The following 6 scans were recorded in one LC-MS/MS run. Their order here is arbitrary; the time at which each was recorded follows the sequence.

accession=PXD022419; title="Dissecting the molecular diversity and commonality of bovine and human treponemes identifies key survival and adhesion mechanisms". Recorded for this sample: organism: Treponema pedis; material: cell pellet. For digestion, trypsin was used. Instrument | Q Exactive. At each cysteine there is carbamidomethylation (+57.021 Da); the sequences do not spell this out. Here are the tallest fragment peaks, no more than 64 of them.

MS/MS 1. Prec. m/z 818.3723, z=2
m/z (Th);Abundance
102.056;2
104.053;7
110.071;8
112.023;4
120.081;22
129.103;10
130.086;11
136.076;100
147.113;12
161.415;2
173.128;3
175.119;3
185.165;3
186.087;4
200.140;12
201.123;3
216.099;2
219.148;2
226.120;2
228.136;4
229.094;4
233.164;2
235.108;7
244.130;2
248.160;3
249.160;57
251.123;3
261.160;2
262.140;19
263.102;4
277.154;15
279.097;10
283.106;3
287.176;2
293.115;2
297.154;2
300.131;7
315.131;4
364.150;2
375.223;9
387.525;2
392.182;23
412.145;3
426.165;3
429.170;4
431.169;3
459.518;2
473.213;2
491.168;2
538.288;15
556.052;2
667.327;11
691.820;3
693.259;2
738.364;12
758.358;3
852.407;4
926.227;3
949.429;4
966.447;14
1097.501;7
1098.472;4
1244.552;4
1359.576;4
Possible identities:
#1 LYDFMNNAEYIDK: 0.99
Fragment assignments: 102.056 [immonium E]; 104.053 [immonium M]; 120.081 [immonium F]; 129.103 [y1-H2O]; 130.086 [y1-NH3]; 136.076 [immonium Y]; 147.113 [y1]; 186.087 [int(NA)]; 229.094 [int(NN)]; 235.108 [int(DF-CO)]; 244.130 [y2-H2O]; 249.160 [a2]; 262.140 [y2]; 263.102 [int(DF)]; 277.154 [b2]; 279.097 [int(YD)]; 293.115 [int(EY)]; 300.131 [int(NNA)]; 315.131 [int(NAE)]; 364.150 [int(AEY)]; 375.223 [y3]; 392.182 [b3]; 426.165 [int(YDF)]; 429.170 [int(NNAE)]; 431.169 [int(MNNA)]; 538.288 [y4]; 667.327 [y5]; 738.364 [y6]; 852.407 [y7]; 949.429 [y8-NH3]; 966.447 [y8]; 1097.501 [y9]; 1098.472 [b9]; 1244.552 [y10]; 1359.576 [y11]
Recorded at 54.3 min

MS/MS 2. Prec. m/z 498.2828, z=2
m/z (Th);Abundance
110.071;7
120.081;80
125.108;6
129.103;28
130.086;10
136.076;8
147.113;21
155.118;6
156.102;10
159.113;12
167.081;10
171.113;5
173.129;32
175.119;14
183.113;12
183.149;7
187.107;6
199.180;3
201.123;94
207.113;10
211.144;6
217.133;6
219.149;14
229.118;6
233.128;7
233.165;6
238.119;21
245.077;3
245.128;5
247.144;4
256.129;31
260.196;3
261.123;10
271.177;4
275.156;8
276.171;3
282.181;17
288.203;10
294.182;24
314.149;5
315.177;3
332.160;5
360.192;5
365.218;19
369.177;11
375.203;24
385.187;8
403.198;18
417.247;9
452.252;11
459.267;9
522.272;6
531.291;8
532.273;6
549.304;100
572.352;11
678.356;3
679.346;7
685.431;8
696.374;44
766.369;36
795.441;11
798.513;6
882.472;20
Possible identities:
#1 LSVFPSAFK: 0.99
Fragment assignments: 120.081 [immonium F]; 129.103 [y1-H2O]; 130.086 [y1-NH3]; 147.113 [y1]; 159.113 [int(SV-CO)]; 173.129 [a2]; 183.113 [b2-H2O]; 187.107 [int(SV)]; 201.123 [b2]; 217.133 [int(FP-CO)]; 219.149 [int(VF-CO)]; 238.119 [int(PSA-H2O)]; 245.128 [int(FP)]; 247.144 [int(VF)]; 256.129 [int(PSA)]; 275.156 [y5(2+)]; 276.171 [y2-H2O]; 282.181 [b3-H2O]; 294.182 [y2]; 314.149 [int(FPS-H2O)]; 332.160 [int(FPS)]; 365.218 [y3]; 403.198 [int(FPSA)]; 452.252 [y4]; 531.291 [y5-H2O]; 532.273 [y5-NH3]; 549.304 [y5]; 678.356 [y6-H2O]; 679.346 [y6-NH3]; 696.374 [y6]; 795.441 [y7]; 882.472 [y8]
Recorded at 49.3 min

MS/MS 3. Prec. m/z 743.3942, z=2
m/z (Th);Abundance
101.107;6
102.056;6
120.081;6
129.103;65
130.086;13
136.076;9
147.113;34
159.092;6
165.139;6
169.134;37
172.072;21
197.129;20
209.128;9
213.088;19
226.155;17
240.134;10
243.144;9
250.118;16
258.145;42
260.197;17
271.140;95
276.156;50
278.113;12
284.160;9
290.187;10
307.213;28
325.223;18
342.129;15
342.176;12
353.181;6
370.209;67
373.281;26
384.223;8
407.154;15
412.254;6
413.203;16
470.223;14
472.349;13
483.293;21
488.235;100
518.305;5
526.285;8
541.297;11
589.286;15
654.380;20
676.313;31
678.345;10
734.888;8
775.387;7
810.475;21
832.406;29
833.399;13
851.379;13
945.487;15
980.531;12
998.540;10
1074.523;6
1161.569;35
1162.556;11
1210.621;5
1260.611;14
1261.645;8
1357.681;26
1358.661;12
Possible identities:
#1 KPVSELGVSTPDEK: 0.99
Fragment assignments: 101.107 [a1]; 102.056 [immonium E]; 129.103 [y1-H2O]; 130.086 [y1-NH3]; 147.113 [y1]; 169.134 [int(PV-CO)]; 197.129 [int(PV)]; 209.128 [b2-NH3]; 213.088 [int(PD)]; 226.155 [b2]; 258.145 [y2-H2O]; 276.156 [y2]; 284.160 [int(PVS)]; 307.213 [b3-H2O]; 325.223 [b3]; 342.129 [int(PDE)]; 412.254 [b4]; 413.203 [int(PVSE)]; 470.223 [y4-H2O]; 488.235 [y4]; 526.285 [int(PVSEL)]; 541.297 [b5]; 589.286 [y5]; 654.380 [b6]; 676.313 [y6]; 734.888 [p-NH3(2+)]; 775.387 [y7]; 810.475 [b8]; 832.406 [y8]; 945.487 [y9]; 980.531 [b10-H2O]; 998.540 [b10]; 1074.523 [y10]; 1161.569 [y11]; 1210.621 [b12]; 1260.611 [y12]; 1357.681 [y13]
Recorded at 30.3 min

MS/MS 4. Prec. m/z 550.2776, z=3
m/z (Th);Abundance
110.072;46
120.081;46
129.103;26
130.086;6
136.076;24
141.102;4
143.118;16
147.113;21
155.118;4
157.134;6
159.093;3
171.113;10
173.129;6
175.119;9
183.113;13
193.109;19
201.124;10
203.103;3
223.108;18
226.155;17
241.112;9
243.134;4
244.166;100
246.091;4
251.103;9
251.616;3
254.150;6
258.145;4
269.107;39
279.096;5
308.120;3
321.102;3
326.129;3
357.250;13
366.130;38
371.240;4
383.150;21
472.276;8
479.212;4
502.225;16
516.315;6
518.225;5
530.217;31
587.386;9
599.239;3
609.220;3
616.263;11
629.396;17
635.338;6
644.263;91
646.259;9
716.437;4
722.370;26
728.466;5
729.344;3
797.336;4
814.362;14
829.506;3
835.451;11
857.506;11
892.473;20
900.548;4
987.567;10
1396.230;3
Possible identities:
#1 HMGGFNIGLSYDLPK: 0.99
Fragment assignments: 110.072 [immonium H]; 120.081 [immonium F]; 129.103 [y1-H2O]; 130.086 [y1-NH3]; 136.076 [immonium Y]; 143.118 [int(IG-CO)]; 147.113 [y1]; 171.113 [int(IG)]; 173.129 [int(LS-CO)]; 183.113 [int(LS-H2O)]; 201.124 [int(LS)]; 223.108 [int(SY-CO)]; 226.155 [y2-H2O]; 241.112 [a2]; 244.166 [y2]; 246.091 [int(MGG)]; 251.103 [int(SY)]; 258.145 [int(GLS)]; 269.107 [b2]; 279.096 [int(YD)]; 308.120 [b3-H2O]; 326.129 [b3]; 357.250 [y3]; 366.130 [int(SYD)]; 383.150 [b4]; 472.276 [y4]; 479.212 [int(LSYD)]; 502.225 [a5]; 530.217 [b5]; 616.263 [a6]; 635.338 [y5]; 644.263 [b6]; 722.370 [y6]; 797.336 [b8-NH3]; 814.362 [b8]; 835.451 [y7]; 892.473 [y8]
Recorded at 52.9 min

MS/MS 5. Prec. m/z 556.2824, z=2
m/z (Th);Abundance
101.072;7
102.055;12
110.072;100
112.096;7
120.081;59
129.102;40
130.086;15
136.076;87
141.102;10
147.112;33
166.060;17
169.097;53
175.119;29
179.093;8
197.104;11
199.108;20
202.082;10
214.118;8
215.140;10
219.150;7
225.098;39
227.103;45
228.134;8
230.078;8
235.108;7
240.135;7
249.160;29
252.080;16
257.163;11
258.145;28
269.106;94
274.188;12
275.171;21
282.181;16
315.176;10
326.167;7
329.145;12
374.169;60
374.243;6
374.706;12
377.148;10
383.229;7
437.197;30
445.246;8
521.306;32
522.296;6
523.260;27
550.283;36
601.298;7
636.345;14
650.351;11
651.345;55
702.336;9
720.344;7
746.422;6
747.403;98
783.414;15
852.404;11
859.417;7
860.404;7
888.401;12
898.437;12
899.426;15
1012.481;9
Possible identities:
#1 VNDFLYANR: 0.99
Fragment assignments: 120.081 [immonium F]; 136.076 [immonium Y]; 175.119 [y1]; 214.118 [b2]; 329.145 [b3]; 523.260 [y4]; 636.345 [y5]; 783.414 [y6]; 898.437 [y7]; 1012.481 [y8]
Recorded at 37.4 min

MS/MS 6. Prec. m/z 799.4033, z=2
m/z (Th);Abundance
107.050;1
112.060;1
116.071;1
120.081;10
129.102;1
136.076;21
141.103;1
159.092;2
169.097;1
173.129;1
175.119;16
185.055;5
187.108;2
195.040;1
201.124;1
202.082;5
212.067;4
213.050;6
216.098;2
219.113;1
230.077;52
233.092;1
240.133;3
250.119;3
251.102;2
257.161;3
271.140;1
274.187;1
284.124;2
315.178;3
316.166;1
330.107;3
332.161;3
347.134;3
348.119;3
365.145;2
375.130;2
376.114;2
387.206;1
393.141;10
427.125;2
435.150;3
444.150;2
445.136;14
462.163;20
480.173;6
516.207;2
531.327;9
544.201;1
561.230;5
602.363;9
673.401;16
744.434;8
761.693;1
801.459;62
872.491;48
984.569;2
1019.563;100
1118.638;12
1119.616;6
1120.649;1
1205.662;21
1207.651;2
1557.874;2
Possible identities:
#1 DNYSVFAGAAAGSLVR: 0.99
Fragment assignments: 120.081 [immonium F]; 136.076 [immonium Y]; 169.097 [int(SV-H2O)]; 173.129 [int(SL-CO)]; 175.119 [y1]; 187.108 [int(SV)]; 201.124 [int(SL)]; 202.082 [a2]; 212.067 [b2-H2O]; 213.050 [b2-NH3]; 216.098 [int(AGS)]; 219.113 [int(FA)]; 230.077 [b2]; 233.092 [int(YS-H2O)]; 251.102 [int(YS)]; 257.161 [y2-NH3]; 271.140 [int(AGAA)]; 274.187 [y2]; 365.145 [a3]; 375.130 [b3-H2O]; 376.114 [b3-NH3]; 393.141 [b3]; 462.163 [b4-H2O]; 480.173 [b4]; 531.327 [y5]; 561.230 [b5-H2O]; 602.363 [y6]; 673.401 [y7]; 744.434 [y8]; 801.459 [y9]; 872.491 [y10]; 1019.563 [y11]; 1118.638 [y12]; 1205.662 [y13]
Recorded at 57.1 min